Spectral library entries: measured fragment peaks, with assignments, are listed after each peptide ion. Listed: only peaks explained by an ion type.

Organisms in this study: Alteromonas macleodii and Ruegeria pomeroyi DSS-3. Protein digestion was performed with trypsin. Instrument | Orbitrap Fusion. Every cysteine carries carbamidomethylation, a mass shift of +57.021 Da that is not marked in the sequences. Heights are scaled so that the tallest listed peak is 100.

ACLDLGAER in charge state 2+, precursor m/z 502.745
158.092:4 (y1-NH3)
171.113:2 (LG internal)
175.119:27 (y1)
201.087:2 (AE internal)
201.123:5 (LD-CO internal)
204.080:29 (a2)
229.118:5 (LD internal)
232.075:73 (b2)
242.150:2 (LGA internal)
246.127:23 (CL-CO internal)
258.109:2 (GAE internal)
274.121:5 (CL internal)
286.139:4 (DLG internal)
287.134:6 (y2-NH3)
304.161:4 (y2)
345.159:4 (b3)
357.176:5 (DLGA internal)
358.173:4 (y3-NH3)
371.191:1 (LGAE internal)
375.198:6 (y3)
389.148:12 (CLD internal)
415.193:6 (y4-NH3)
432.220:51 (y4)
458.221:3 (y8-H2O^2)
460.185:5 (b4)
467.226:2 (y8^2)
528.280:4 (y5-NH3)
545.303:92 (y5)
642.318:3 (y6-H2O)
643.297:4 (y6-NH3)
660.330:90 (y6)
755.402:3 (y7-H2O)
773.414:100 (y7)
933.442:3 (y8)
Estimated confidence: 99%

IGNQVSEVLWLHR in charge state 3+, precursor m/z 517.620
158.092:20 (y1-NH3)
159.092:20 (W immonium)
171.113:12 (b2)
175.119:100 (y1)
312.178:13 (y2)
395.201:12 (b4-H2O)
425.260:22 (y3)
611.341:38 (y4)
724.420:18 (y5)
1039.571:24 (y8)
Estimated confidence: 99%